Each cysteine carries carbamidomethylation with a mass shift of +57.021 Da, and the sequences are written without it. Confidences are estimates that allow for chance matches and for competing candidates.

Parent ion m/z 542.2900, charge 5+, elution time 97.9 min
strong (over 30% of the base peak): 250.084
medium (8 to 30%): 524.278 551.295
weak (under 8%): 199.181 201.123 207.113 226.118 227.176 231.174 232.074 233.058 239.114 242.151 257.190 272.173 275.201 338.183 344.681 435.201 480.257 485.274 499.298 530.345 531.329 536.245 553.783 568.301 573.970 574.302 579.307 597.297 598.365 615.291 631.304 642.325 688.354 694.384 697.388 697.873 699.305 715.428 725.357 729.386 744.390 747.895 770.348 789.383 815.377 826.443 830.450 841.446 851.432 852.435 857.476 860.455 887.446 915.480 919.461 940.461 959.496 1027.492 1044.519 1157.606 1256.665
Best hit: IDKAVAFQNPQTHVIENLHAAAYR via the M+1 peak (prob. 85%); else none of these (prob. 15%)
Modifications: none | Formula: C121H188N36O35 | Theoretical neutral mass: 2705.4038 Da | Matched intensity: 18% | Cleavages seen: 10 of 23 | Measured neutral mass: 2706.414 Da (M+1 peak) | Residues whose order the peaks leave open: I1-N9, P10-Q11, T12-H13, N17-L18, Y23-R24
Peak assignments: 201.123 = a(2); 338.183 = y(2); 344.681 = y(6)^2+; 480.257 = y(4); 551.295 = y(5); 573.970 = y(15)^3+; 574.302 = y(15)^3+ isotope; 579.307 = y(10)^2+; 688.354 = y(6); 747.895 = y(13)^2+; 860.455 = y(15)^2+; 915.480 = y(8); 1027.492 = y(9)-17; 1044.519 = y(9); 1157.606 = y(10); 1256.665 = y(11)

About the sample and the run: Sample organism: Homo sapiens. Experimental condition: material: colon mucosa biopsy (sigmoid); clinical group: ulcerative colitis (non-inflamed tissue); method: nanoLC C18, Q Exactive Plus, positive DDA, label-free. Digestion protease: trypsin. Fragmentation by HCD.